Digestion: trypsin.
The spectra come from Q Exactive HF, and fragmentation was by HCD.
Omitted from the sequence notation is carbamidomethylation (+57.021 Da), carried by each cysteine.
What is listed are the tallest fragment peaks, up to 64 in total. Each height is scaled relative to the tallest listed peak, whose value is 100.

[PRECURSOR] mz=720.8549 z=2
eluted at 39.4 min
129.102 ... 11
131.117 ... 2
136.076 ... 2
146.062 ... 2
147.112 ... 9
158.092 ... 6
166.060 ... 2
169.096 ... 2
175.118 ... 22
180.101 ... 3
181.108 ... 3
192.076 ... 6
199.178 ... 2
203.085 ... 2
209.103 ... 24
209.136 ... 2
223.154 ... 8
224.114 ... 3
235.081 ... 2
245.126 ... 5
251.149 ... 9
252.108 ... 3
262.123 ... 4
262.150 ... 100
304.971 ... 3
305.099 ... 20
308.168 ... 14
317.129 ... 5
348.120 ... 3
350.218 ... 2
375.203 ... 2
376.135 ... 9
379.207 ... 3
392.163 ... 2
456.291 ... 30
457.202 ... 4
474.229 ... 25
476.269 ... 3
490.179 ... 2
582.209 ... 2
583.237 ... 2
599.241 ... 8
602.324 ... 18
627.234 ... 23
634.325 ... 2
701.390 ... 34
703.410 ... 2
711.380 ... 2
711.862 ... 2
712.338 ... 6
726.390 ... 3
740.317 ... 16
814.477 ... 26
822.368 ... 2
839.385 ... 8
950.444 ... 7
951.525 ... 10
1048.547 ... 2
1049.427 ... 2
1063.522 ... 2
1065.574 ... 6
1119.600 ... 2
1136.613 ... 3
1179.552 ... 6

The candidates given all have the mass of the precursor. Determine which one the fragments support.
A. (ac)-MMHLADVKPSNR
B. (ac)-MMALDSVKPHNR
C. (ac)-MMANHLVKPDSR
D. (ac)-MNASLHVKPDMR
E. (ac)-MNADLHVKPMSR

(ac)-MMANHLVKPDSR, candidate C. The counts of b and y ions that match are 4 for A, 6 for B, 18 for C, 2 for D and 4 for E.

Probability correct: 99%
Peak identities: y1 (175.118); y2 (262.150); y4 (474.229); y5 (602.324); y6 (701.390); y7 (814.477); y8 (951.525); y8++ (476.269); y9 (1065.574); y10 (1136.613); y11++ (634.325); b2 (305.099); b3 (376.135); b4 (490.179); b5 (627.234); b6 (740.317); b7 (839.385); b10 (1179.552); y1-NH3 (158.092); y2-NH3 (245.126); y4-NH3 (457.202); y9-NH3 (1048.547); b7-NH3 (822.368); b8-NH3 (950.444); a1 (146.062); a5 (599.241); precursor-NH3++ (712.338); int. MA (203.085); int. HL-CO (223.154); int. NH-CO (224.114); int. HL (251.149); int. NH (252.108); int. HLV (350.218)